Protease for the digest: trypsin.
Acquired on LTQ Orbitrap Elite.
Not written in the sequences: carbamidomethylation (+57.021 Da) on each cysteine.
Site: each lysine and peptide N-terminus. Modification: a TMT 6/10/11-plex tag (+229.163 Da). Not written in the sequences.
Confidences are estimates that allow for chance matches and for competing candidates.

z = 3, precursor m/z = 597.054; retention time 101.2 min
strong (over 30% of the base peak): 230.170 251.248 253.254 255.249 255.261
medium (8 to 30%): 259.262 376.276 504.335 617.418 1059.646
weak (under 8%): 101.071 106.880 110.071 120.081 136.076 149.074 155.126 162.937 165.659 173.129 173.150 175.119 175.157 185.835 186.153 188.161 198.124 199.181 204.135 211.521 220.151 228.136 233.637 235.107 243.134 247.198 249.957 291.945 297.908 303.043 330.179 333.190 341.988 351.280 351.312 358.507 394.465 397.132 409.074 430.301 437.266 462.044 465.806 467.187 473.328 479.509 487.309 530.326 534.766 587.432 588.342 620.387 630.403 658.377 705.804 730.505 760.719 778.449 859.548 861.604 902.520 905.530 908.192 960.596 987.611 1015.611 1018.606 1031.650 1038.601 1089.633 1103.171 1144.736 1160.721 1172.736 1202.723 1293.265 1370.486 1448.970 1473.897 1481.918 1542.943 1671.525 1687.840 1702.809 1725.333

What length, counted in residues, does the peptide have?
It contains 9 residues.

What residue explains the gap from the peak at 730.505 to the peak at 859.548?
They sit 129.043 apart, and that matches glutamate (E) (residue mass 129.043).

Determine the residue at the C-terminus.
Lysine (K)

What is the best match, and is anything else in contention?
KLETELIQK
Match confidence: very high, 99%

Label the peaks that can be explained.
{"y1": 376.276, "y2": 504.335, "y3": 617.418, "y4": 730.505, "y5": 859.548, "y6": 960.596, "y7": 1089.633, "y8": 1202.723, "b1": 587.432, "b4++": 465.806, "b5": 1059.646, "b5++": 530.326, "b6": 1172.736, "y2-NH3": 487.309, "a5": 1031.650, "a6": 1144.736, "Q immonium": 101.071, "intact tag": 230.170}

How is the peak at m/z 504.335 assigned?
At m/z 504.335 the ion is y2, which denotes the last 2 residues (QK), charge 1+.

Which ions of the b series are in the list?
b1, b4, b5 and b6.

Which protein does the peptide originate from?
Calcyclin-binding protein (MGAL_10B089095, A0A8B6CEY4), residues 37 to 45.

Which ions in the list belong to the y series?
y1, y2, y3, y4, y5, y6, y7 and y8.